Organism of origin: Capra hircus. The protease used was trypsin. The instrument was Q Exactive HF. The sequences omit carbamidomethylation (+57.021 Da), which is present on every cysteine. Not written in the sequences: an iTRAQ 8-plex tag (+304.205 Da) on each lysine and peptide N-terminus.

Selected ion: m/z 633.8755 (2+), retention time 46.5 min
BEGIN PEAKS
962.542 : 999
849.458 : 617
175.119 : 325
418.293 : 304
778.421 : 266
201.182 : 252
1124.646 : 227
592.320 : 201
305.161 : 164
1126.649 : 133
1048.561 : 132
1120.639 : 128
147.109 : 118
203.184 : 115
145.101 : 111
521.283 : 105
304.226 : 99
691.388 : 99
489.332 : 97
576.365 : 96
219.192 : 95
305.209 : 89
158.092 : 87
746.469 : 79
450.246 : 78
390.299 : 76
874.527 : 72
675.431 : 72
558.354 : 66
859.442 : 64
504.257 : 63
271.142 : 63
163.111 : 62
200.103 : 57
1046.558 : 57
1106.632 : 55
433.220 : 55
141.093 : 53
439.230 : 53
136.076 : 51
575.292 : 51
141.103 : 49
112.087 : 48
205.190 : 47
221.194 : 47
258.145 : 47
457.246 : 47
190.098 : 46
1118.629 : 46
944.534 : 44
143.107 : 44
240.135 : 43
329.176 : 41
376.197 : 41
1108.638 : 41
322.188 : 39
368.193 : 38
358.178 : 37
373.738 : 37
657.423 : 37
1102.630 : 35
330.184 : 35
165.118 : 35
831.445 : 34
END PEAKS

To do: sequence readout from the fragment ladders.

Charge 2+ and m/z 633.8755 put the neutral mass of the precursor at 1265.736 Da.

y ions read from the C-terminal end; the starting point is water plus a proton (19.018):
y1 175.119: +156.101 = R
y2 322.188: +147.069 = F
y? 450.246: +128.058 = possibly Q, or A + G
y? 521.283: +71.037 = A
y? 592.320: +71.037 = A
y? 691.388: +99.068 = V
y? 778.421: +87.033 = S
y? 849.458: +71.037 = A
Last y ion to whole peptide (MH+): 417.29 = L/I with the terminal +304.21

b series, reading in from the N-terminus, initial value a proton (1.007):
b1 418.293: +417.286 = L/I with the terminal +304.21
b2 489.332: +71.039 = A
b3 576.365: +87.033 = S
b4 675.431: +99.066 = V
b5 746.469: +71.038 = A
b? 874.527: +128.058 = possibly Q, or A + G
MH+ - H2O - last b ion: 374.21 = an unassigned stretch

Joining the ladders at b 874.527 and y 450.246: 57.02 = G
Joining the ladders at b 874.527 and y 322.188: 71.04 = A

Result: LASVAAGAFR, 1265.740 Da (calculated). Caveat: nothing in these steps tells L from I.

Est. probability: 99%
Ion assignments: {"y1": 175.119, "y2": 322.188, "y4": 450.246, "y5": 521.283, "y6": 592.320, "y7": 691.388, "y8": 778.421, "y9": 849.458, "b1": 418.293, "b2": 489.332, "b3": 576.365, "b4": 675.431, "b5": 746.469, "b7": 874.527, "y1-NH3": 158.092, "y2-NH3": 305.161, "y3-NH3": 376.197, "y4-NH3": 433.220, "y5-NH3": 504.257, "y6-NH3": 575.292, "y9-H2O": 831.445, "b3-H2O": 558.354, "b4-H2O": 657.423, "a1": 390.299, "AAG internal": 200.103, "ASV-H2O internal": 240.135, "ASV internal": 258.145, "AAGA internal": 271.142, "Imm-R-NH3": 112.087}